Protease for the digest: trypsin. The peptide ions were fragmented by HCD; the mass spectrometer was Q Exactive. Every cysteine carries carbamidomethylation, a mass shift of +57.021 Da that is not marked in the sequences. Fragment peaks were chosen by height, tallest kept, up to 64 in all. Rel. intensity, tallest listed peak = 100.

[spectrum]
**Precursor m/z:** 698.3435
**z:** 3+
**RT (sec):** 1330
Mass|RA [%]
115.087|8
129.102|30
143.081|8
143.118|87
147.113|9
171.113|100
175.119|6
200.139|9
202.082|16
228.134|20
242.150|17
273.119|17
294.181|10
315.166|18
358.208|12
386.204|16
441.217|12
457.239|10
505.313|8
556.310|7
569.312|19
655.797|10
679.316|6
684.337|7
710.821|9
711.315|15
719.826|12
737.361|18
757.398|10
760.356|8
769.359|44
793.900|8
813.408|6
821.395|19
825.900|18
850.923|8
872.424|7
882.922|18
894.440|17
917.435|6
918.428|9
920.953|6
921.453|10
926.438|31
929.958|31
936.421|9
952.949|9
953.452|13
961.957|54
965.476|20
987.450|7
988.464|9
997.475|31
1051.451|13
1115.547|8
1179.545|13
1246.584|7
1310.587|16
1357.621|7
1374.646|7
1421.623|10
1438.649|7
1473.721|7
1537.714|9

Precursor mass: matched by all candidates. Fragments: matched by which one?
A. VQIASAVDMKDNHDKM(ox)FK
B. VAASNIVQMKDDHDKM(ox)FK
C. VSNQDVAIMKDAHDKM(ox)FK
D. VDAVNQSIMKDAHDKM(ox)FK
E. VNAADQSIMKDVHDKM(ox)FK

Answer B: VAASNIVQMKDDHDKM(ox)FK.

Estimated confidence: 99%
Fragment matches: {"115.087": "int AA-CO", "129.102": "y1-H2O", "143.081": "int AA", "143.118": "a2", "147.113": "y1", "171.113": "b2", "200.139": "int NI-CO", "202.082": "int SN", "228.134": "int NI", "242.150": "b3", "273.119": "int ASN", "294.181": "y2", "315.166": "int SNI", "386.204": "int ASNI", "441.217": "y3", "505.313": "y4-CH4SO", "556.310": "b6", "569.312": "y4", "655.797": "y10 2+", "684.337": "y5", "710.821": "y11-H2O 2+", "711.315": "y11-NH3 2+", "719.826": "y11 2+", "737.361": "y12-CH4SO 2+", "757.398": "y6-CH4SO", "760.356": "y12-H2O 2+", "769.359": "y12 2+", "793.900": "y13-CH4SO 2+", "821.395": "y6", "825.900": "y13 2+", "850.923": "y14-CH4SO 2+", "872.424": "y7-CH4SO", "882.922": "y14 2+", "894.440": "y15-CH4SO 2+", "917.435": "y15-H2O 2+", "926.438": "y15 2+", "929.958": "y16-CH4SO 2+", "936.421": "y7", "952.949": "y16-H2O 2+", "953.452": "y16-NH3 2+", "961.957": "y16 2+", "965.476": "y17-CH4SO 2+", "987.450": "y8-CH4SO", "988.464": "y17-H2O 2+", "997.475": "y17 2+", "1051.451": "y8", "1115.547": "y9-CH4SO", "1179.545": "y9", "1246.584": "y10-CH4SO", "1310.587": "y10", "1374.646": "y11-CH4SO", "1421.623": "y11-NH3", "1438.649": "y11", "1473.721": "y12-CH4SO", "1537.714": "y12"}